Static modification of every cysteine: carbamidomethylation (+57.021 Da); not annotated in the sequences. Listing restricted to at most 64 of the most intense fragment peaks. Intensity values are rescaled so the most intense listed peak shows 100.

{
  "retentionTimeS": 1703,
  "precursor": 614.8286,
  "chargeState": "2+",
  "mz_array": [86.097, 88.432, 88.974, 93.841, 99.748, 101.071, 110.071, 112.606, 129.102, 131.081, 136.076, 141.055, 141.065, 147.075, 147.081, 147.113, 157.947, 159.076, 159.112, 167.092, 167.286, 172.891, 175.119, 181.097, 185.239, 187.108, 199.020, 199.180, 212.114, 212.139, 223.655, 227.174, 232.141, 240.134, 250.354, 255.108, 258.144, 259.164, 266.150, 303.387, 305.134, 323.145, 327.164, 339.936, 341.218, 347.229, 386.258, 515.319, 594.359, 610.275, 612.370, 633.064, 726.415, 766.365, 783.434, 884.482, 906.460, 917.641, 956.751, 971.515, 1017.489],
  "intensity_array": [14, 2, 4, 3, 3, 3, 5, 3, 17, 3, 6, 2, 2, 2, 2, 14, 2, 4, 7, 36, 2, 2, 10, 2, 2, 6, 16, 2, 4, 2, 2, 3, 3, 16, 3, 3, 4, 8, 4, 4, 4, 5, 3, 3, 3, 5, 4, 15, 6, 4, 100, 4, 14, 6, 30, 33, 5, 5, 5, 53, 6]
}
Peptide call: ASVSTGNPPASIK [confident, 99%]
Mods: none | Elemental formula: C52H89N15O19 | Calculated monoisotopic mass: 1227.6459 Da | Matched intensity: 64% | Bond coverage: 9 of 12 | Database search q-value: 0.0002 | Protein match: Striatin, putative (A0A3Q0KRZ7) | Residues: 113-125 | Precursor neutral mass: 1227.643 Da
Fragment ions:
147.11,y1+
347.23,y3+
515.32,y5+
612.37,y6+
726.42,y7+
783.43,y8+
884.48,y9+
971.52,y10+
159.08,b2+
258.14,b3+
129.10,y1-H2O+
594.36,y6-H2O+
141.07,b2-H2O+
240.13,b3-H2O+
327.16,b4-H2O+
131.08,a2+
159.11,int. SV-CO
187.11,int. SV
266.15,int. PPA
86.10,imm(L/I)

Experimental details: Organism of origin: Schistosoma mansoni. Sample conditions: material: esophageal fragment of adult worm; time: adult, 45 days after mouse infection. The protein sample was treated with trypsin for digestion. The peptides were measured on Q Exactive HF.